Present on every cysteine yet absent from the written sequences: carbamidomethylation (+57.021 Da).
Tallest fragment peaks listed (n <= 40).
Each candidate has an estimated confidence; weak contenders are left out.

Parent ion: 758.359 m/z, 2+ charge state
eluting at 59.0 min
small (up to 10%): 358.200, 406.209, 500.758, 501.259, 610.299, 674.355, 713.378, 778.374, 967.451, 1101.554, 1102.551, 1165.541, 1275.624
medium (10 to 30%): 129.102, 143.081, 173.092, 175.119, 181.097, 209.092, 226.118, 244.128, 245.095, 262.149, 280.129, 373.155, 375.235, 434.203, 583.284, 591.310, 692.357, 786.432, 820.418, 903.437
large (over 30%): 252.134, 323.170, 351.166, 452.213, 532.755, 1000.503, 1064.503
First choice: (pyro)-QPAATPM(ox)QTSELSR
Certainty: 0.99
Elemental formula: C62H102N18O24S
Intensity explained: 88%
Cleavages seen: 11 of 13
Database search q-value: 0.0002
Taxon: Mus musculus
Measured neutral mass: 1514.703 Da
Marked peaks: 143.081 [int. AA], 173.092 [int. AT], 175.119 [y1], 181.097 [a2], 209.092 [b2], 226.118 [int. AAT-H2O], 244.128 [int. AAT], 245.095 [int. PM(ox)], 252.134 [a3], 262.149 [y2], 280.129 [b3], 323.170 [a4], 351.166 [b4], 373.155 [int. PM(ox)Q], 375.235 [y3], 434.203 [b5-H2O], 452.213 [b5], 500.758 [y9-CH4SO(2+)], 501.259 [y9-CH4SO(2+) iso1], 532.755 [y9(2+)], 583.284 [y10(2+)], 591.310 [y5], 692.357 [y6], 820.418 [y7], 967.451 [y8], 1000.503 [y9-CH4SO], 1064.503 [y9], 1101.554 [y10-CH4SO], 1102.551 [y10-CH4SO iso1], 1165.541 [y10]

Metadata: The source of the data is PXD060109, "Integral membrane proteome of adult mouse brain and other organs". The sample is from Mus musculus. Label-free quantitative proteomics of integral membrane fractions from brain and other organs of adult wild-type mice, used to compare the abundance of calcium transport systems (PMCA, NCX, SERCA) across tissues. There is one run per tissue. The proteins underwent trypsin digestion.